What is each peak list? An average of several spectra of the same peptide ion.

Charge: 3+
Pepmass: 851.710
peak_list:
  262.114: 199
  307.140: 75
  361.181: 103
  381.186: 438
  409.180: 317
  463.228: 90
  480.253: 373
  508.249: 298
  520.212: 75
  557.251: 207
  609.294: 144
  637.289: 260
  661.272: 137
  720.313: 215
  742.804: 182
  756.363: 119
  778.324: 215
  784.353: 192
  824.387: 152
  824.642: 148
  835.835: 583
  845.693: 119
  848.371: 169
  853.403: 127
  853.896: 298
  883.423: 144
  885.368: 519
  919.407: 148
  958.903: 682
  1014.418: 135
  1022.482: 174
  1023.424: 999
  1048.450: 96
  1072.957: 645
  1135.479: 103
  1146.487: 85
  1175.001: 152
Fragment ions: 557.251: y4; 720.313: y5 +Y; 848.371: y6 +Q; 919.407: y7 +A; 1048.450: y8 +E; 1135.479: y9 +S; 661.272: y11++ +DA; 742.804: y12++ +Y; 778.324: y13++ +A; 835.835: y14++ +D; 885.368: y15++ +V; 958.903: y16++ +F; 1023.424: y17++ +E; 1072.957: y18++ +V; 1146.487: y19++ +F; 1175.001: y20++ +G; 262.114: b3 +GFG; 409.180: b4 +F; 508.249: b5 +V; 637.289: b6 +E; 784.353: b7 +F; 883.423: b8 +V; 1014.418: y17-H2O++; 381.186: a4; 480.253: a5; 609.294: a6; 756.363: a7; 845.693: prec-H2O+++
Rank 1: GFGFVEFVDAYDASEAQYHMNR
Estimated confidence: 99%
Molecular formula: C115H157N29O36S
Explained intensity: 86%
Backbone bonds with an ion: 16 of 21

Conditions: Species sampled: Zea mays. Spectra were acquired by CID fragmentation.